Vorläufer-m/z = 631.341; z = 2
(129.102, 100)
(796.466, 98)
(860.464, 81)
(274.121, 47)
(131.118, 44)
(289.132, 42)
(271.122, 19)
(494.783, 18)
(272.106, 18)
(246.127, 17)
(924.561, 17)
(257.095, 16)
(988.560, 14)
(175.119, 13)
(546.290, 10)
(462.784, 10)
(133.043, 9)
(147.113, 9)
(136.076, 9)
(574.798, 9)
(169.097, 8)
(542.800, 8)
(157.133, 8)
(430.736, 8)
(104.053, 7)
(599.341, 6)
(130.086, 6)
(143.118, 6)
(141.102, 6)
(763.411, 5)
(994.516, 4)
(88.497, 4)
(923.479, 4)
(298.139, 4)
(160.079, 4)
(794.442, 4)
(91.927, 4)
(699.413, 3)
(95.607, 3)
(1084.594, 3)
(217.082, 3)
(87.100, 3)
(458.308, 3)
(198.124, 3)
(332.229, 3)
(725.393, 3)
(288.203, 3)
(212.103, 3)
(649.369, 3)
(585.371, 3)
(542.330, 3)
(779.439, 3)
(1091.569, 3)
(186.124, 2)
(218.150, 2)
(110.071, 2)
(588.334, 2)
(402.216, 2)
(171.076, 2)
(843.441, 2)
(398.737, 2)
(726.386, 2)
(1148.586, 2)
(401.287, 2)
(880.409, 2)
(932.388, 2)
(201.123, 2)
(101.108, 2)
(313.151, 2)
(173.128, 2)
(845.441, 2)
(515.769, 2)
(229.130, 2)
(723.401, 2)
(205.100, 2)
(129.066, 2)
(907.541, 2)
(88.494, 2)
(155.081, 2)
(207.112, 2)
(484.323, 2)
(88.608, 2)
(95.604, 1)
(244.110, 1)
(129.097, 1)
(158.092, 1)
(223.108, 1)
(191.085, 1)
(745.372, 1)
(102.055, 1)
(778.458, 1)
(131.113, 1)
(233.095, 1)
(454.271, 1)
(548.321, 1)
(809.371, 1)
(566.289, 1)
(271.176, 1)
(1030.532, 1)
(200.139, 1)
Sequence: IC(+57.02)KPNTM(+15.99)LLR
P(correct): 99%
Could also be: none found
Modifications: carbamidomethylation on C2 and oxidation on M7; Calculated mass: 1260.6682 Da; Explained intensity: 49%; Cleavages seen: 9 of 9; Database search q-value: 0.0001; Organism: Acetivibrio thermocellus; Precursor neutral mass: 1260.667 Da
Assigned peaks: 101.108 -> K immonium, 104.053 -> M immonium, 133.043 -> C(cam) immonium, 158.092 -> y1-NH3, 175.119 -> y1, 246.127 -> a2, 271.176 -> y2-NH3, 274.121 -> b2, 288.203 -> y2, 313.151 -> int(PNT), 398.737 -> y7-CH4SO 2+, 401.287 -> y3, 402.216 -> b3, 430.736 -> y7 2+, 462.784 -> y8-CH4SO 2+, 484.323 -> y4-CH4SO, 494.783 -> y8 2+, 542.800 -> y9-CH4SO 2+, 548.321 -> y4, 566.289 -> y9-NH3 2+, 574.798 -> y9 2+, 585.371 -> y5-CH4SO, 599.341 -> parent-CH4SO 2+, 649.369 -> y5, 699.413 -> y6-CH4SO, 763.411 -> y6, 796.466 -> y7-CH4SO, 843.441 -> y7-NH3, 860.464 -> y7, 924.561 -> y8-CH4SO, 988.560 -> y8, 1084.594 -> y9-CH4SO, 1148.586 -> y9

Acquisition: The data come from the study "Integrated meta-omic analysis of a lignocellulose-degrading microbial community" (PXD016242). Protease: trypsin. How were the spectra acquired? On Q Exactive, using HCD.